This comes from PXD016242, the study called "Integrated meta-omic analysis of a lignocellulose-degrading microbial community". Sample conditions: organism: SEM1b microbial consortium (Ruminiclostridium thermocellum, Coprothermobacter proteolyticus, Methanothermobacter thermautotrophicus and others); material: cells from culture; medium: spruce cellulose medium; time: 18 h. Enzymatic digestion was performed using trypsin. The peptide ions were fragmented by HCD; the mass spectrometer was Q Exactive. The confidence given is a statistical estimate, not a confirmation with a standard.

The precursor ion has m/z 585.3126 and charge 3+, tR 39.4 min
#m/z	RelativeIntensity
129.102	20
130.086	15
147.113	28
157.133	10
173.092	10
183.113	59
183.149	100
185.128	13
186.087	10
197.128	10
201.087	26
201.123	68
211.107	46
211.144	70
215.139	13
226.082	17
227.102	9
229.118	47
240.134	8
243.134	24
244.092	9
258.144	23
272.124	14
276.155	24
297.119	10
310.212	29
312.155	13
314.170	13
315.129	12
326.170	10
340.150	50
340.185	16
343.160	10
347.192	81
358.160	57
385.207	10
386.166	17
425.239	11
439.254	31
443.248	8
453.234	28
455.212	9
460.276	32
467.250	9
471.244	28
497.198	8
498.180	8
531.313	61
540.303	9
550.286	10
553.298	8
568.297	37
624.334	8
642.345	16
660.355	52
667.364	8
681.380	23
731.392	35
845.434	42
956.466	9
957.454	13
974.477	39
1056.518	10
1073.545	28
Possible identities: {"EVELPIVENAEAIAEK": 0.99}
Modified residues: none
Precursor mass error: +0.8 ppm
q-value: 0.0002
Protein match: Methyl-coenzyme M reductase II subunit beta (mrtB, P21111)
Protein positions: 73-88
Neutral mass: 1752.916 Da
Ions assigned:
  129.102 y1-H2O
  130.086 y1-NH3
  147.113 y1
  157.133 internal AI-CO
  173.092 internal AE-CO
  183.149 internal LP-CO
  185.128 internal AI
  186.087 internal NA
  201.087 internal AE
  201.123 a2
  211.107 b2-H2O
  211.144 internal LP
  215.139 internal EL-CO
  226.082 internal EN-H2O
  229.118 b2
  243.134 internal EL
  244.092 internal EN
  258.144 y2-H2O
  272.124 internal AEA
  276.155 y2
  297.119 internal ENA-H2O
  310.212 internal PIV
  314.170 internal EAI
  315.129 internal ENA
  340.150 b3-H2O
  340.185 internal ELP
  343.160 internal VEN
  347.192 y3
  358.160 b3
  385.207 internal AEAI
  386.166 internal NAEA
  439.254 internal VELP
  443.248 y4-NH3
  453.234 b4-H2O
  460.276 y4
  471.244 b4
  531.313 y5
  540.303 a5
  550.286 b5-H2O
  553.298 internal PIVEN
  568.297 b5
  624.334 internal PIVENA
  642.345 y12^2
  660.355 y6
  681.380 b6
  731.392 y7
  845.434 y8
  956.466 y9-H2O
  957.454 y9-NH3
  974.477 y9
  1056.518 y10-NH3
  1073.545 y10